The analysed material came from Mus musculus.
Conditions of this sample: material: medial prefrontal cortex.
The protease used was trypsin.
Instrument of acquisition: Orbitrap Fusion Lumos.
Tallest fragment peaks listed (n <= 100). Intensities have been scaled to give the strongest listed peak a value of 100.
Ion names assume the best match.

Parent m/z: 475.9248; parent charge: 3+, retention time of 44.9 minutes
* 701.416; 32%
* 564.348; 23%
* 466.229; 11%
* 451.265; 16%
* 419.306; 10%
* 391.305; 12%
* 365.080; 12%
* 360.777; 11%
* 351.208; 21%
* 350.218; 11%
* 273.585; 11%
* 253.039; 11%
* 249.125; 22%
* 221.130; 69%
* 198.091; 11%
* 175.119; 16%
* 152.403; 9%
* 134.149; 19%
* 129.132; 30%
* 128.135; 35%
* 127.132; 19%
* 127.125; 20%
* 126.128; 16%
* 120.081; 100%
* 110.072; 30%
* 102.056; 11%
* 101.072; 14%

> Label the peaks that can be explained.
imm F 120.081; a2 221.130; y5 701.416; imm H 110.072; y4 564.348; b2 249.125; y5^2 351.208; y1 175.119; y3 451.265; imm E 102.056; VHI internal 350.218

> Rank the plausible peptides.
{"TFFETVHIYLR": 0.99}

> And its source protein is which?
BMP/retinoic acid-inducible neural-specific protein 1 (Brinp1, Q920P3), residues 610 to 620; the same sequence is also encoded elsewhere (other genes: 1).

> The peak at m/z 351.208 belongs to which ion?
The ion at m/z 351.208 is y5^2, corresponding to the last 5 residues (HIYLR), charge 2+.

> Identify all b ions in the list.
b2.

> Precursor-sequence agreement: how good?
That is an error of +5.1 ppm, since the calculated m/z is 475.9224.